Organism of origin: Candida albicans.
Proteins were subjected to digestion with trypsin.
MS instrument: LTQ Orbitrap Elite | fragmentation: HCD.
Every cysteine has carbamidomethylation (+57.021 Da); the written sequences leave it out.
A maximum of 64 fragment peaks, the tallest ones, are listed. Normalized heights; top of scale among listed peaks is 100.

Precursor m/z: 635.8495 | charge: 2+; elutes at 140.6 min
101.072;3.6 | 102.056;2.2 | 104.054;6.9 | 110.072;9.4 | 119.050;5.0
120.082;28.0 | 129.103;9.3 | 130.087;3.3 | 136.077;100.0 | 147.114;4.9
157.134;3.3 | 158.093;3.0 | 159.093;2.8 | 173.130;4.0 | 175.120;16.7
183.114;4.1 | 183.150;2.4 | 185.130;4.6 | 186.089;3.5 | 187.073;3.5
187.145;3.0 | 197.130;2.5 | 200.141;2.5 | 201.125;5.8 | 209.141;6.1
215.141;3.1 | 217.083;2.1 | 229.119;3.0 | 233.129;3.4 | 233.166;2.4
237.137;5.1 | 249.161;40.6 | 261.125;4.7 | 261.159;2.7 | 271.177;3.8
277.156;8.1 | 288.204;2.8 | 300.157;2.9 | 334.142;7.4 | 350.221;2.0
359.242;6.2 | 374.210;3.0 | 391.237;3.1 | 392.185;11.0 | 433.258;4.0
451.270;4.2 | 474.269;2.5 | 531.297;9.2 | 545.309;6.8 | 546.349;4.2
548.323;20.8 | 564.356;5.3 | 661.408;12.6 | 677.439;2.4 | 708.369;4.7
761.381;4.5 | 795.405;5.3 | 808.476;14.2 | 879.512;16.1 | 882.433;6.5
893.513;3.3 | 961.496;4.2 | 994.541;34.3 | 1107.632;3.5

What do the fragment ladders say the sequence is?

The precursor ion (m/z 635.8495, charge 2+) has a neutral mass of 1269.684 Da.

y series from the C-terminal end, starting value H2O + H+ (19.018):
y1 175.120: +156.102 = R
y2 288.204: +113.084 = L/I
y3 451.270: +163.066 = Y
y4 548.323: +97.053 = P
y5 661.408: +113.085 = L/I
y6 808.476: +147.068 = F
y7 879.512: +71.036 = A
y8 994.541: +115.029 = D
y9 1107.632: +113.091 = L/I
From the last y ion to the intact peptide (MH+): 163.06 = Y

The b-ion series, read from the N-terminus, with a start of 1.007 (one proton):
b2 277.156: +276.149 = a gap that could be L/I + Y
b3 392.185: +115.029 = D

Answer: the peptide is YLDAFLPYLR, with calculated mass 1269.676 Da. The ladders do not distinguish L from I.

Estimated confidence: firm
Peak annotations:
- imm F, 120.082
- imm Y, 136.077
- y1-NH3, 158.093
- y1, 175.120
- int. DA, 187.073
- int. LD-CO, 201.125
- int. LD, 229.119
- int. PY-CO, 233.129
- int. FL-CO, 233.166
- a2, 249.161
- int. PY, 261.125
- int. FL, 261.159
- y2-NH3, 271.177
- b2, 277.156
- y2, 288.204
- int. LDA, 300.157
- int. DAF, 334.142
- int. LPY, 374.210
- b3, 392.185
- y3-H2O, 433.258
- y3, 451.270
- y4-NH3, 531.297
- y9-H2O^2, 545.309
- y4, 548.323
- y5, 661.408
- y6, 808.476
- y7, 879.512
- y8, 994.541
- y9, 1107.632